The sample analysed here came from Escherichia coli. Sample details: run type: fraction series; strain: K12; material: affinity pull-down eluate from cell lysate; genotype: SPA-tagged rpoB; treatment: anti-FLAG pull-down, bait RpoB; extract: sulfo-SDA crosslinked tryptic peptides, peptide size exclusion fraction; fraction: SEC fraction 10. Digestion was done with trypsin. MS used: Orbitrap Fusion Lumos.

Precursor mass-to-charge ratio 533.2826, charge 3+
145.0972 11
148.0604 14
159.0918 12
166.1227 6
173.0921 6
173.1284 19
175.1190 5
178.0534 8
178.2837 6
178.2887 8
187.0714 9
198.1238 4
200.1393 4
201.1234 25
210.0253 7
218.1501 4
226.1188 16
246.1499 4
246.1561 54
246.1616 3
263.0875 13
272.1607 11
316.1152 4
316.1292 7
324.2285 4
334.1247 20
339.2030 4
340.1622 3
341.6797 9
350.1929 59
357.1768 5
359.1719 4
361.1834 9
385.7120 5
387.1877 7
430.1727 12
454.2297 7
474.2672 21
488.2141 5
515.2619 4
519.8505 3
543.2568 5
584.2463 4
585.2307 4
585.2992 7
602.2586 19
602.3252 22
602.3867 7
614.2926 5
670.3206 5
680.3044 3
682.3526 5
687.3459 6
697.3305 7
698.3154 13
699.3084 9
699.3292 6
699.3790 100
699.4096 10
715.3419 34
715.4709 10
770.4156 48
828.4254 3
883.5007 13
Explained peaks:
ion	m/z
a2	145.10
W immonium	159.09
b2	173.09
y1	175.12
internal-DA	187.07
internal-PQ-CO	198.12
internal-PQ	226.12
y2	246.16
internal-WE	316.13
internal-PQL	339.20
y6-NH3 2+	341.68
y6 2+	350.19
internal-ENI	357.18
b3	359.17
y3	361.18
y7 2+	385.71
internal-WEN	430.17
internal-PQLD	454.23
y4	474.27
b4	488.21
internal-WENI	543.26
b5-H2O	584.25
b5-NH3	585.23
y5-NH3	585.30
b5	602.26
y5	602.33
y6-NH3	682.35
a6	687.35
b6-H2O	697.33
b6-NH3	698.32
y6	699.38
b6	715.34
y7	770.42
b7	828.43
y8	883.50
Suggested sequence: TAWENIIAPQLDAR
Confidence: secure
PTMs: none
Monoisotopic mass: 1596.8260 Da
Precursor error: -0.0 ppm
Share of listed intensity explained: 70%
Bonds covered: 12 of 13
Measured neutral mass: 1596.826 Da
Stretches of unproven order: T1-A2